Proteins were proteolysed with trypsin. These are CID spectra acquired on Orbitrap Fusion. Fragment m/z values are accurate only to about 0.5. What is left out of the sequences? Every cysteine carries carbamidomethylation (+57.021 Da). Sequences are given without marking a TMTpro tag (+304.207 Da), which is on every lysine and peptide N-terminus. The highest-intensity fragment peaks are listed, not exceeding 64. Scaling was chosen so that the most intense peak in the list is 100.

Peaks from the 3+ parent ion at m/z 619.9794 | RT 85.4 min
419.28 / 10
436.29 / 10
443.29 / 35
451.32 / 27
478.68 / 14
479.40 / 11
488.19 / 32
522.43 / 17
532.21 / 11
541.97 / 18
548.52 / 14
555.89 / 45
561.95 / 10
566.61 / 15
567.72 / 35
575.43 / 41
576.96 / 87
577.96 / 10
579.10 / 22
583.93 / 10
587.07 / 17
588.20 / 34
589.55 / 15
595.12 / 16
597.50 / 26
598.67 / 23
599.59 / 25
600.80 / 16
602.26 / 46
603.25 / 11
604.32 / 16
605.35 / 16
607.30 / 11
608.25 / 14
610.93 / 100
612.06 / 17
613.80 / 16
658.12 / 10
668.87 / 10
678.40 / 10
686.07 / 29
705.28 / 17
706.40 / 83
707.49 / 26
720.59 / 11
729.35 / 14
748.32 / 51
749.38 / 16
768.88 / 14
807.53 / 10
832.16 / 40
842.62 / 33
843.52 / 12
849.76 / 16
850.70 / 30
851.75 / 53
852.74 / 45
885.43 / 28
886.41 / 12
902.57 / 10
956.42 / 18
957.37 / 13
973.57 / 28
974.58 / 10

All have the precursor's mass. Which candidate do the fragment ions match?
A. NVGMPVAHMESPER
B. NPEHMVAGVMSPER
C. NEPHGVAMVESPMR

Answer: A, NVGMPVAHMESPER. Tally of matched b and y ions: 17 for A, 8 for B and 6 for C.

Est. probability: 99%
Matched peaks: 488.19 y4, 748.32 y6, 885.43 y7, 443.29 y7(2+), 956.42 y8, 478.68 y8(2+), 576.96 y10(2+), 419.28 b1, 575.43 b3, 706.40 b4, 902.57 b6, 973.57 b7, 555.89 b8(2+), 686.07 b10(2+), 729.35 b11(2+), 842.62 b13(2+), 720.59 y13(2+) or b11-H2O(2+), 707.49 b4+i, 749.38 y6+i, 886.41 y7+i, 957.37 y8+i, 974.58 b7+i